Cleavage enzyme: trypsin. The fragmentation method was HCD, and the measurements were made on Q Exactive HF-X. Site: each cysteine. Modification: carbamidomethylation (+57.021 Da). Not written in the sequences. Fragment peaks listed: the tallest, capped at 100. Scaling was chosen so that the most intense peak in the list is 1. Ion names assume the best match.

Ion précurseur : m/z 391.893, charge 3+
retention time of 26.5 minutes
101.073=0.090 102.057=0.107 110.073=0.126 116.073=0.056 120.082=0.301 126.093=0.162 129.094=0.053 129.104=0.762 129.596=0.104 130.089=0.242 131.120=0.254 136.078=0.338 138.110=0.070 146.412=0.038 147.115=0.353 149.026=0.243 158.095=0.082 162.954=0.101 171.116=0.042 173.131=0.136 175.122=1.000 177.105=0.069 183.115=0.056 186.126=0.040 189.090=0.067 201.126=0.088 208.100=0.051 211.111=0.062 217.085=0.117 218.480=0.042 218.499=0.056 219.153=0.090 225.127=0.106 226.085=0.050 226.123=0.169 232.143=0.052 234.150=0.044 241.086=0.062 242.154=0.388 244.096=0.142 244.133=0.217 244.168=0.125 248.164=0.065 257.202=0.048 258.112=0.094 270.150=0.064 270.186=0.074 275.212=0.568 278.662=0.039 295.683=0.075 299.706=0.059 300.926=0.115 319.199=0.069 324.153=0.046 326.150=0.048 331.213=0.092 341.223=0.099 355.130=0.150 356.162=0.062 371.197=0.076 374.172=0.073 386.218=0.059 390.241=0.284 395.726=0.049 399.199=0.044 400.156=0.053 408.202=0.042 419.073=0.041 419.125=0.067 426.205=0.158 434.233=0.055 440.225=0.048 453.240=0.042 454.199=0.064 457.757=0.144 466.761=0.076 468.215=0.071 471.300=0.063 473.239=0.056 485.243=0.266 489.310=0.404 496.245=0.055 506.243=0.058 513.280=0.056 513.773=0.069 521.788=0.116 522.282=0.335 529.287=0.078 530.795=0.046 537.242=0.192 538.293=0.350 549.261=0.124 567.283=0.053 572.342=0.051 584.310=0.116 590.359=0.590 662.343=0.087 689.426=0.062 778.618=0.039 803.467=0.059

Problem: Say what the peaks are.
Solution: 101.07 [imm(Q)], 102.06 [imm(E)], 129.10 [y1-18], 129.60 [y2-17(2+)], 130.09 [y1-17], 138.11 [y2(2+)], 147.12 [y1], 225.13 [b2-17], 242.15 [b2], 257.20 [y2-18], 275.21 [y2], 295.68 [y5(2+)], 371.20 [b3], 386.22 [prec-17(3+)], 390.24 [y3], 457.76 [y8-18(2+)], 466.76 [y8(2+)], 468.22 [b4-17], 471.30 [y4-18], 485.24 [b4], 489.31 [y4], 521.79 [y9-18(2+)], 522.28 [y9-17(2+)], 530.80 [y9(2+)], 567.28 [b5-17], 584.31 [b5], 590.36 [y5], 689.43 [y6], 803.47 [y7]

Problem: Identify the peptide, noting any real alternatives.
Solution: LQENVTVDKK (99%)

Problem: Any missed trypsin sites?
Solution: Missed sites: 1, after K9.